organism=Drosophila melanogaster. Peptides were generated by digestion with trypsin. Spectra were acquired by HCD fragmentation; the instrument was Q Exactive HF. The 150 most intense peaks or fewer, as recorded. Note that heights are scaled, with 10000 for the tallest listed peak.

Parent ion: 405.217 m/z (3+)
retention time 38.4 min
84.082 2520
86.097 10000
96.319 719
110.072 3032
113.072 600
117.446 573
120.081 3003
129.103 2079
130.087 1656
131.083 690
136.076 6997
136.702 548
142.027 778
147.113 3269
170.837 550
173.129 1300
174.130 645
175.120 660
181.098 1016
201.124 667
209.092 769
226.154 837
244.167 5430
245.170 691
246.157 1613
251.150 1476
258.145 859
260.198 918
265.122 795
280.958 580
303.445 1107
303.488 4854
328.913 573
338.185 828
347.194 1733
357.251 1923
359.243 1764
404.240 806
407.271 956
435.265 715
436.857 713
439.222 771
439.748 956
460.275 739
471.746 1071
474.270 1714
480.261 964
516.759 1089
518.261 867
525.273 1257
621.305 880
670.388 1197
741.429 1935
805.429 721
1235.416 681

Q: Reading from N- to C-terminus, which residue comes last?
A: Arginine, R.

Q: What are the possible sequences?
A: ASIHALM(ox)DLAR - near certain

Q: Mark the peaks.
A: 86.097: immonium L/I; 110.072: immonium H; 131.083: a2; 175.120: y1; 244.167: a3; 245.170: a3 13C; 246.157: y2; 338.185: int(SIH); 359.243: y3; 439.748: y8-CH4SO 2+; 471.746: y8 2+; 474.270: y4; 480.261: b5; 621.305: y5; 670.388: y6-CH4SO; 741.429: y7-CH4SO; 805.429: y7